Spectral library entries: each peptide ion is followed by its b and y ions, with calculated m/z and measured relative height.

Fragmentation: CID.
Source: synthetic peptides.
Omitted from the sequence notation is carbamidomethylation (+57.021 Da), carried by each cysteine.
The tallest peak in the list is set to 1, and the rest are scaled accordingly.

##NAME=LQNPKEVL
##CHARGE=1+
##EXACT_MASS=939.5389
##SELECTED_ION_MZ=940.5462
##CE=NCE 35
# M/Z	RA	Annotation
809.452	1.000	b7
585.361	0.370	y5
710.383	0.310	b6
699.404	0.130	y6
581.341	0.040	b5
356.193	0.020	b3
488.308	0.020	y4
827.462	0.020	y7

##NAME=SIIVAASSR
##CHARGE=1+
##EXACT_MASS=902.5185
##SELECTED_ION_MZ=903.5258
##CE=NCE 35
# M/Z	RA	Annotation
484.313	1.000	b5
413.276	0.925	b4
314.207	0.597	b3
642.382	0.582	b7
703.410	0.537	y7
555.350	0.492	b6
491.257	0.418	y5
420.220	0.373	y4
590.326	0.284	y6
729.414	0.284	b8
816.494	0.164	y8
349.183	0.134	y3
262.151	0.090	y2

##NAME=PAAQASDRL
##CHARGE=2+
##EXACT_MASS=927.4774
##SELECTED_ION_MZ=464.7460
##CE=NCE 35
# M/Z	RA	Annotation
760.395	1.000	y7
561.299	0.838	y5
490.262	0.505	y4
689.358	0.414	y6
169.097	0.384	b2
399.199	0.333	b8(2+)
368.193	0.323	b4
240.134	0.293	b3
831.432	0.263	y8
439.230	0.222	b5
288.203	0.212	y2
641.289	0.131	b7
403.230	0.111	y3
526.262	0.051	b6
380.701	0.040	y7(2+)
416.220	0.040	y8(2+)
345.182	0.030	y6(2+)
245.635	0.020	y4(2+)
281.153	0.010	y5(2+)

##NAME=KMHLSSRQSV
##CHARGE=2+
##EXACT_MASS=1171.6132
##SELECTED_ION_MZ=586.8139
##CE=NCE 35
# M/Z	RA	Annotation
457.246	1.000	y8(2+)
663.342	0.580	y6
776.426	0.490	y7
522.766	0.370	y9(2+)
913.485	0.310	y8
510.286	0.260	b4
528.274	0.220	b9(2+)
484.758	0.130	b8(2+)
397.202	0.120	b3
1044.526	0.120	y9
576.310	0.100	y5
260.143	0.050	b2
840.451	0.050	b7
489.278	0.030	y4
597.318	0.020	b5
684.350	0.020	b6

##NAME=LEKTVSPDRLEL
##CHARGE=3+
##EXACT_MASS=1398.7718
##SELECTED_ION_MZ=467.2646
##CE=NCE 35
# M/Z	RA	Annotation
371.229	1.000	b3
634.846	0.710	b11(2+)
643.851	0.650	y11(2+)
742.409	0.590	y6
579.330	0.570	y10(2+)
658.377	0.330	b6
415.224	0.300	y7(2+)
329.692	0.210	b6(2+)
570.325	0.170	b10(2+)
645.357	0.170	y5
243.134	0.160	b2
571.345	0.130	b5
513.783	0.080	b9(2+)
515.282	0.040	y9(2+)
530.330	0.040	y4
829.441	0.040	y7
286.176	0.020	b5(2+)
323.182	0.020	y5(2+)
378.219	0.020	b7(2+)
435.732	0.020	b8(2+)
1026.558	0.020	b9